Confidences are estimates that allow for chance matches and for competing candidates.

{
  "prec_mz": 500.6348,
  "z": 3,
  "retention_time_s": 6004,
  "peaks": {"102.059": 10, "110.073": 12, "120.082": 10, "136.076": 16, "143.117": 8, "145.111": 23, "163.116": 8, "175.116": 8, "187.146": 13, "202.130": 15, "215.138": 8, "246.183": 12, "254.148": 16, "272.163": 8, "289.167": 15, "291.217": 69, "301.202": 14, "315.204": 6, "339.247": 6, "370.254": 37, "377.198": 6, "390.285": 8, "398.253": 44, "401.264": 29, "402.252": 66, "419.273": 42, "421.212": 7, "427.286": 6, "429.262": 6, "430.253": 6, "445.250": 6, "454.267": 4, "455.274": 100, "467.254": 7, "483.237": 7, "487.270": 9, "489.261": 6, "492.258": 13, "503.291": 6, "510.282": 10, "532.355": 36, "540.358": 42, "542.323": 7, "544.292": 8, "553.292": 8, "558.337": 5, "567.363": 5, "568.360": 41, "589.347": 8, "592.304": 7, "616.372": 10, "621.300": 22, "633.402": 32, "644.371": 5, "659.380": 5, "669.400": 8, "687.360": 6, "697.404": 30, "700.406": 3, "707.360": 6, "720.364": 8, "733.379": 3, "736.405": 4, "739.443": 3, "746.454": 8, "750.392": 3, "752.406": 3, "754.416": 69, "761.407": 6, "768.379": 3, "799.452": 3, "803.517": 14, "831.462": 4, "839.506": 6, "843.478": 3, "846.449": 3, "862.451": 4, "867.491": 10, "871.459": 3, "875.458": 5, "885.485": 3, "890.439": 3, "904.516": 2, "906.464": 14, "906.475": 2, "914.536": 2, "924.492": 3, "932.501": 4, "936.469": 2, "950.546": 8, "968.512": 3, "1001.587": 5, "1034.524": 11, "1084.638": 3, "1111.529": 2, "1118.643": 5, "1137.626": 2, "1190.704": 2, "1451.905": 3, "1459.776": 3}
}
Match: [+144.1021]-GPVGLEGLTLQK[+144.1021] [99%]
PTMs: an iTRAQ 4-plex tag on the N-terminus and an iTRAQ 4-plex tag on K12; Backbone bonds with an ion: 10 of 11; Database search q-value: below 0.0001
Interpreted peaks: y(1) at 291.22, y(2) at 419.27, y(3) at 532.36, y(4) at 633.40, y(6) at 803.52, y(6)++ at 402.25, b(1) at 202.13, b(3) at 398.25, b(4) at 455.27, b(5) at 568.36, b(6) at 697.40, b(7) at 754.42, b(8) at 867.49, y(2)-H2O at 401.26, y(4)-NH3 at 616.37, y(7)-H2O at 914.54, y(9)-H2O at 1084.64, b(7)-H2O at 736.41, b(9)-H2O at 950.55, a(3) at 370.25, a(5) at 540.36, a(6) at 669.40, a(8) at 839.51, int(LT-CO) at 187.15, int(LT) at 215.14, int(PVG) at 254.15, int(GLT) at 272.16, cleaved tag at 145.11

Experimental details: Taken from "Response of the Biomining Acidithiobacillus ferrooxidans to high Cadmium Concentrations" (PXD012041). The sample is from Acidithiobacillus ferrooxidans ATCC 53993. Digestion: trypsin. The instrument used was TripleTOF 5600.